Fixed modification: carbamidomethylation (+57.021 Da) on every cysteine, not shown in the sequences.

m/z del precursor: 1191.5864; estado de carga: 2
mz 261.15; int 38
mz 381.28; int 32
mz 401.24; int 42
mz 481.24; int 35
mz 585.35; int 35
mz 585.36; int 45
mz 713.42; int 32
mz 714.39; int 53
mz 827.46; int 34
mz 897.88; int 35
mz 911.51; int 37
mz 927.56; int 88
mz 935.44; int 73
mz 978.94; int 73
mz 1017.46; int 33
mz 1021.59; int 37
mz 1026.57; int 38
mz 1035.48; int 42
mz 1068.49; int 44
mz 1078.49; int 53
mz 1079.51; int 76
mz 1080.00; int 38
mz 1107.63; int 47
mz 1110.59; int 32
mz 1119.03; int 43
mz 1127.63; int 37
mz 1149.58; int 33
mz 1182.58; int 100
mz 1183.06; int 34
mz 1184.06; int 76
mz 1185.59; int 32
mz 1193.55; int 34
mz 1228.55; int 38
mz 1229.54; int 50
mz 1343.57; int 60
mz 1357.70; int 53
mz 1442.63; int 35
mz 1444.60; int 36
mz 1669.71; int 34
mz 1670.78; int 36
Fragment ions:
| m/z | ion |
|---|---|
| 261.15 | y2 +NK |
| 481.24 | y4 +YG |
| 1068.49 | y9 |
| 1228.55 | y10 +C |
| 1343.57 | y11 +D |
| 1442.63 | y12 +V |
| 1078.49 | y19^2 |
| 585.36 | b6 |
| 713.42 | b7 +Q |
| 827.46 | b8 +N |
| 1021.59 | b10-H2O |
| 1182.58 | parent-H2O^2 |
| 1183.06 | parent-NH3^2 |
| 401.24 | internal ISLS |
| 1229.54 | y10 iso1 |
Call: LISLSAQNLVDCSNEEKYGNK (firm)
Elemental formula: C100H164N28O37S
Calculated monoisotopic mass: 2381.1533 Da
Precursor error: +2.1 ppm
Backbone bonds with an ion: 10 of 20
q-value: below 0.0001
Source protein: Cathepsin S (Ctss, O70370)
Location: 167-187
Observed mass: 2381.158 Da

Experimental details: Species: Mus musculus. Sample conditions: material: spleen macrophages; health: beta-thalassemia; genotype: Hbbth3/+ (heterozygous beta1/beta2 globin deletion). The protease here was trypsin. The experiment used timsTOF Pro 2 as its mass spectrometer.